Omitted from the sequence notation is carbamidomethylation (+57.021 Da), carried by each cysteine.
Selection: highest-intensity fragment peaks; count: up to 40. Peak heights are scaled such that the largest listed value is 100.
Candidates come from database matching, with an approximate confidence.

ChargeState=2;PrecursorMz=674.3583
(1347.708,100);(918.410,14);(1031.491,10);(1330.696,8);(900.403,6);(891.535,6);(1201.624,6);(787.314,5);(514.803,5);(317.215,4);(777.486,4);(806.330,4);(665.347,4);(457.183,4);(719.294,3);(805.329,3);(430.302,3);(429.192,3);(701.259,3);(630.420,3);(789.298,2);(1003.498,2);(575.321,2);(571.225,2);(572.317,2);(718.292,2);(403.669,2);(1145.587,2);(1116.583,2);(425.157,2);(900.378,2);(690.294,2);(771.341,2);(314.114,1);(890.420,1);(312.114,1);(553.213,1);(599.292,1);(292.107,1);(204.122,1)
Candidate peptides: {"FGDHNFSILIGK": 0.99}
Mass error: +2.8 ppm
Intensity explained: 81%
Bond coverage: 8 of 11
Taxon: Flavobacterium johnsoniae
Order not fixed by the main ion series: F1-G2, I10-K12
Fragment ions:
mz,ion
317.215,y3+
430.302,y4+
457.183,b4+
514.803,y9++
553.213,b5-H2O+
571.225,b5+
572.317,y10++
630.420,y6+
665.347,prec-H2O++
690.294,a6+
701.259,b6-NH3+
718.292,b6+
777.486,y7+
787.314,b7-H2O+
805.329,b7+
890.420,a8+
891.535,y8+
900.403,b8-H2O+
918.410,b8+
1003.498,a9+
1031.491,b9+
1347.708,prec+

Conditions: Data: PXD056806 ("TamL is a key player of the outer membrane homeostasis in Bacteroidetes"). The sample was prepared from Flavobacterium johnsoniae. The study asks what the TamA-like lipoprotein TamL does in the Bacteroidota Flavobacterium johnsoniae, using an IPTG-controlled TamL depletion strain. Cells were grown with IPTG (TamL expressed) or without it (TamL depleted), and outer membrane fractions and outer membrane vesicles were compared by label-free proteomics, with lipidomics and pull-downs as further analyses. The sample: medium: CYE medium. Digestion of the proteins employed trypsin. What were the spectra measured on? timsTOF Pro.